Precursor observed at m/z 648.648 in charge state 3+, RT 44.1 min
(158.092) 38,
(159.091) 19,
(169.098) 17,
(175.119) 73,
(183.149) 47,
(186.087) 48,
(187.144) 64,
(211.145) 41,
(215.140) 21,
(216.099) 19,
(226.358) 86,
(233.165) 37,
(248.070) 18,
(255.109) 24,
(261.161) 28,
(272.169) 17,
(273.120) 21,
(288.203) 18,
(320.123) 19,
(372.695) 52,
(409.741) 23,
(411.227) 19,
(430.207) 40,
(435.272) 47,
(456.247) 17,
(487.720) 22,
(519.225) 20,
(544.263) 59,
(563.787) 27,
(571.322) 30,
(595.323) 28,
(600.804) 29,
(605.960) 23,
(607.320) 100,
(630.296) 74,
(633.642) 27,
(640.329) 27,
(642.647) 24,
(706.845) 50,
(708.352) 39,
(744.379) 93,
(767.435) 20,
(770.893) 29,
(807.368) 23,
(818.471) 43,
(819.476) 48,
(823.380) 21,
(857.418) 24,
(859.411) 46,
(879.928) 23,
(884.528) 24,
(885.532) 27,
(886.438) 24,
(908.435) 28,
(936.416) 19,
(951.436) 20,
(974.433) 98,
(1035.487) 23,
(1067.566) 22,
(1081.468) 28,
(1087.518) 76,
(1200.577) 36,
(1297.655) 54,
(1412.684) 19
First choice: (cam)-AGSMKDPLLDDHGDFIR
How sure: 0.90
Next best: -
Modified residues: carbamidomethylation on the N-terminus
Elemental formula: C83H130N24O28S
Theoretical neutral mass: 1942.9207 Da
Explained intensity: 59%
Cleavages seen: 15 of 16
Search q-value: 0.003
Protein match: Unconventional myosin-VI (MYO6, Q9UM54)
Protein's organism: Homo sapiens
Measured neutral mass: 1942.922 Da
Peak labels: y1 (175.119), y2 (288.203), y3 (435.272), y5 (607.320), y6 (744.379), y6²⁺ (372.695), y7 (859.411), y7²⁺ (430.207), y8 (974.433), y8²⁺ (487.720), y9 (1087.518), y9²⁺ (544.263), y10²⁺ (600.804), y11 (1297.655), y12 (1412.684), y12²⁺ (706.845), y13²⁺ (770.893), y15²⁺ (879.928), y16²⁺ (908.435), y16³⁺ (605.960), b2 (186.087), b3 (273.120), b8 (857.418), y11-H2O²⁺ (640.329), b3-H2O (255.109), a2 (158.092), precursor-H2O³⁺ (642.647), int PL-CO (183.149), int PL (211.145), int FI-CO (233.165), int FI (261.161), int GDF (320.123)

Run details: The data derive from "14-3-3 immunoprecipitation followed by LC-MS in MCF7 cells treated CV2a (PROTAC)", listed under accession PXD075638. Sample source (organism): Homo sapiens. The peptides result from digestion with trypsin. Instrument: Orbitrap Exploris 480 (fragmentation by HCD).